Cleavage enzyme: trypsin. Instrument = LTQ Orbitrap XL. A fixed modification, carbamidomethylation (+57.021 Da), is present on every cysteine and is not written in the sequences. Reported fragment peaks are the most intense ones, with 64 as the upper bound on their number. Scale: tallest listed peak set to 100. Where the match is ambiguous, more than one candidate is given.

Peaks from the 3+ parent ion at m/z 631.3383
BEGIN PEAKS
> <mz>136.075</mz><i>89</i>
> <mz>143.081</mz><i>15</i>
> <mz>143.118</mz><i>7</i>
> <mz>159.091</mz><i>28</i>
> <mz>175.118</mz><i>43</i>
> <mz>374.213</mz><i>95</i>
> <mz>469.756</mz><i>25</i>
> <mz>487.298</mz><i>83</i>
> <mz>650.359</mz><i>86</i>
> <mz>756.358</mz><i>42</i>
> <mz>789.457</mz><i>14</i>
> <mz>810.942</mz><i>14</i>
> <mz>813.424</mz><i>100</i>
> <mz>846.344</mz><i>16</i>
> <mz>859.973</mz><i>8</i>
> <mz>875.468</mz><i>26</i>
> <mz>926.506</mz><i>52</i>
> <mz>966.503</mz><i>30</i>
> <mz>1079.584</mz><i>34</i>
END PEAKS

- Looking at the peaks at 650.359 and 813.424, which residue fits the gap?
  The observed gap, 163.065, agrees with the residue mass of tyrosine (Y), 163.063.

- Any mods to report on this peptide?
  No modification to report.

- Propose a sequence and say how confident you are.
  AAEAERQPLLYYLGAAR
Confidence in the match: 99%
Close rivals: none close

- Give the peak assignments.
  175.118 -> y1, 374.213 -> y4, 487.298 -> y5, 650.359 -> y6, 813.424 -> y7, 926.506 -> y8, 810.942 -> y14 2+, 875.468 -> y15 2+, 143.081 -> b2, 756.358 -> b7, 966.503 -> b9, 1079.584 -> b10, 136.075 -> Y immonium

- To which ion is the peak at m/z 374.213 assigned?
  The peak at m/z 374.213 belongs to y4, i.e. the last 4 residues (GAAR), charge 1+.

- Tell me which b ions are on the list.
  b2, b7, b9 and b10.

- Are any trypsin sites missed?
  Total missed: 1 (after R6).